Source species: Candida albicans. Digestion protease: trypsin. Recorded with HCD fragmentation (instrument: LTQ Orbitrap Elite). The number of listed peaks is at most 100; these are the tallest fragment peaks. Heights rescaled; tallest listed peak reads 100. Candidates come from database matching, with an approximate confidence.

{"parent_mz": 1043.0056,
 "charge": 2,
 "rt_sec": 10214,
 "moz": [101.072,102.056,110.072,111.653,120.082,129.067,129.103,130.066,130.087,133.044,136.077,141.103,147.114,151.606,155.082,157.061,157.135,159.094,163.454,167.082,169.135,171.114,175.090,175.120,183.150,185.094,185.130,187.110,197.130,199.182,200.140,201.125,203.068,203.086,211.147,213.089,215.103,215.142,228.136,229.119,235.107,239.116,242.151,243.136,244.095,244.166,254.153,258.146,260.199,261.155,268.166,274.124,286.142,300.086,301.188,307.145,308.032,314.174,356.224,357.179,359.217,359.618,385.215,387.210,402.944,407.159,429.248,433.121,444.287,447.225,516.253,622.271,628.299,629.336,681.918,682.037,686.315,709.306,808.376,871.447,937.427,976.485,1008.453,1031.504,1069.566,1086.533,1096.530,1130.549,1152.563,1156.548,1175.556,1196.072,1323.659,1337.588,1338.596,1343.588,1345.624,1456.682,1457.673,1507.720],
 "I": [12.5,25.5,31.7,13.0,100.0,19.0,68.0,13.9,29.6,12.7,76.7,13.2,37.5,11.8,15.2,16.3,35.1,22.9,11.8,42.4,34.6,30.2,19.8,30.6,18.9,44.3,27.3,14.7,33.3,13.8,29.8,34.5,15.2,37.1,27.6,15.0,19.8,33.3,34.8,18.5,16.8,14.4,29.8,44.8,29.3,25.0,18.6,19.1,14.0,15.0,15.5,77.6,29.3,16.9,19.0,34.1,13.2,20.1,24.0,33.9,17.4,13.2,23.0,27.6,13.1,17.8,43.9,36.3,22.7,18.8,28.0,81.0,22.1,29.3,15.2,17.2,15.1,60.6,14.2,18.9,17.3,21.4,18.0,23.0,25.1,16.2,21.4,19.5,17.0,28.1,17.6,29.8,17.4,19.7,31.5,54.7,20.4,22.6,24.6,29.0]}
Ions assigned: 120.082 F immonium; 622.271 y5; 274.124 b3; 129.103 y1-H2O; 709.306 y6; 1343.588 y12; 147.114 y1; 203.086 b2; 307.145 y2; 130.087 y1-NH3; 629.336 b6; 516.253 b5; 387.210 b4; 102.056 E immonium; 1457.673 y13 iso1; 1456.682 y13; 314.174 int ALE; 175.090 a2; 447.225 int FAEV; 1008.453 y9; 937.427 y8; 808.376 y7; 133.044 C(cam) immonium
Candidate: MAALELLSTFAEVSPSMC[Carbamidomethyl]K
Match confidence: 90%
PTMs: carbamidomethylation on C18; Molecular formula: C90H149N21O29S3; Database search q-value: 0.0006; Source protein: TOG domain-containing protein (CAALFM_C108110WA, A0A1D8PEA9); Position in protein: 285-303; Observed mass: 2083.997 Da; Residues the ladder does not order: M1-A2, S8-F10, P15-M17